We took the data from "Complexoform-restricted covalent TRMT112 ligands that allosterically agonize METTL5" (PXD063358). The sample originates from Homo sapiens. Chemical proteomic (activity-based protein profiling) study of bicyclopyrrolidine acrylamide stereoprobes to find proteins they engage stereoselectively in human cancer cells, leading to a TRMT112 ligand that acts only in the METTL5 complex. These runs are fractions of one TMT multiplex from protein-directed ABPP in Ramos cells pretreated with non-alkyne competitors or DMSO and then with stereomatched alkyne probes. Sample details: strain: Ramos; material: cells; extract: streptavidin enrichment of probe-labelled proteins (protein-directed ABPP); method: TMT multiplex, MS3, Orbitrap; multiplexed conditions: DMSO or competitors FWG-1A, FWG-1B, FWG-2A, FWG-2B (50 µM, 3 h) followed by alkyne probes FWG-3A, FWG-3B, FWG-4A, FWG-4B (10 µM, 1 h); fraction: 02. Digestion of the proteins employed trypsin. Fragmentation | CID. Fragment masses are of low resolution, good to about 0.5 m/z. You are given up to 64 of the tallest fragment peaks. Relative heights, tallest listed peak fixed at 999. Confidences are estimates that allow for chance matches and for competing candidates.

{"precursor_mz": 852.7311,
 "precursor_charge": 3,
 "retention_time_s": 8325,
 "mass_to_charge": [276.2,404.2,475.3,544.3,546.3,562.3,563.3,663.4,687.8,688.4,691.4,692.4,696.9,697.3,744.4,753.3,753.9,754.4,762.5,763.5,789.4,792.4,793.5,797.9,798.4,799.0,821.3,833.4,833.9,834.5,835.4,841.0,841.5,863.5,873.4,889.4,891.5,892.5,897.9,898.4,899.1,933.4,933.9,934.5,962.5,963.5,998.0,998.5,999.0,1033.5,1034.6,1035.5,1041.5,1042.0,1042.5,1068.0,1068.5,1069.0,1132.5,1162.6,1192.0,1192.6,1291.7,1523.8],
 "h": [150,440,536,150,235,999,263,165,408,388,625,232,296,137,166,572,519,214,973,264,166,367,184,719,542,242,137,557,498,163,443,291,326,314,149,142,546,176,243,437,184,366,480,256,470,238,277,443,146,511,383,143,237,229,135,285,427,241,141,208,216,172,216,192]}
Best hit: (+304.21)-SEAAEAGNGAETMAAEAESAQTR
Assignment confidence: confident
PTMs: a TMTpro tag on the N-terminus; Monoisotopic mass: 2555.1730 Da; Error: -0.6 ppm; Bonds covered: 17 of 22; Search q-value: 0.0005; Observed mass: 2555.171 Da; Order not fixed by the main ion series: S1-A4, G7-G9
What each peak is: 562.3 y5+ | 762.5 b13++ or y7+ | 797.9 b14++ | 691.4 y6+ | 833.4 b15++ | 891.5 y8+ | 475.3 y4+ | 1033.5 y10+ | 962.5 y9+ | 404.2 y3+ | 898.4 b16++ | 687.8 b12-H2O++ | 792.4 b5+ | 933.4 b17++ | 863.5 b6+ | 696.9 b12++ | 1068.0 b20-H2O++ | 998.0 b18++ | 563.3 y5+ M+1 | 963.5 y9+ M+1 | 1041.5 b19++ | 546.3 b9++ | 692.4 y6+ M+1 | 1192.0 b22++ | 1291.7 b11+ | 1162.6 b10+ | 1523.8 b13+ | 793.5 b5+ M+1 | 892.5 y8+ M+1 | 744.4 y7-H2O+ | 663.4 b4+ | 544.3 y5-H2O+ | 276.2 y2+ | 873.4 y8-H2O+